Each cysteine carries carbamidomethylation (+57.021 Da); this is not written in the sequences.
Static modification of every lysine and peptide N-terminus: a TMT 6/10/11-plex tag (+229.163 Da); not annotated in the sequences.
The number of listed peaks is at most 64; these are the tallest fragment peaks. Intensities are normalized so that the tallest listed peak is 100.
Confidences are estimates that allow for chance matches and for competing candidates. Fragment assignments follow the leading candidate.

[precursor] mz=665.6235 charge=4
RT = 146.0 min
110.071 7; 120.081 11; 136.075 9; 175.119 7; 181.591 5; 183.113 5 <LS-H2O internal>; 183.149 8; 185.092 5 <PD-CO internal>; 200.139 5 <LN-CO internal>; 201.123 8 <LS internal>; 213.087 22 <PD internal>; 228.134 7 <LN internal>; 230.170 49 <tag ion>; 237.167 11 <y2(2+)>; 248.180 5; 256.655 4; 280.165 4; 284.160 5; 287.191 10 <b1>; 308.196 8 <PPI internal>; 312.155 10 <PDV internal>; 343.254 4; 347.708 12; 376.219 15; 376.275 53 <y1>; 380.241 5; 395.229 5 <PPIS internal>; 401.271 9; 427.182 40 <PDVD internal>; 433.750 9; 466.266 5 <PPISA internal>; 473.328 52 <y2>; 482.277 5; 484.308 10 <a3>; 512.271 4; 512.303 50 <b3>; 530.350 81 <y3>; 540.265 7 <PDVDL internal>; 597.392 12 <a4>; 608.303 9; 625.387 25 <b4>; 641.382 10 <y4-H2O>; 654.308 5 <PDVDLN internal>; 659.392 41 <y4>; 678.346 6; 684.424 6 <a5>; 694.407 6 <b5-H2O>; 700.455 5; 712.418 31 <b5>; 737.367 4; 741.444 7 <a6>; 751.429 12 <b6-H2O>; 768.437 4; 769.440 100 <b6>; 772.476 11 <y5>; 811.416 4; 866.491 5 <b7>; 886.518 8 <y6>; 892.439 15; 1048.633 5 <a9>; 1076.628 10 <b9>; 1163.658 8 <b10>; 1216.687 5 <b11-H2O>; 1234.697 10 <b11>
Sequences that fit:
* GPQLSGPPISAPDVDLNLEGPK (0.99)
Mods: only the fixed ones; Calculated monoisotopic mass: 2658.4634 Da; Mass error: +0.6 ppm; Intensity explained: 81%; Cleavages seen: 15 of 21; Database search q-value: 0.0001

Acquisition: The sample comes from Sus scrofa domesticus. Recorded for this sample: material: lung tissue; tmt mix: control and hydrogen sulfide inhalation lung samples; fraction: fraction 4. Cleavage enzyme: trypsin. Mass spectrometer Orbitrap Fusion Lumos, fragmentation HCD.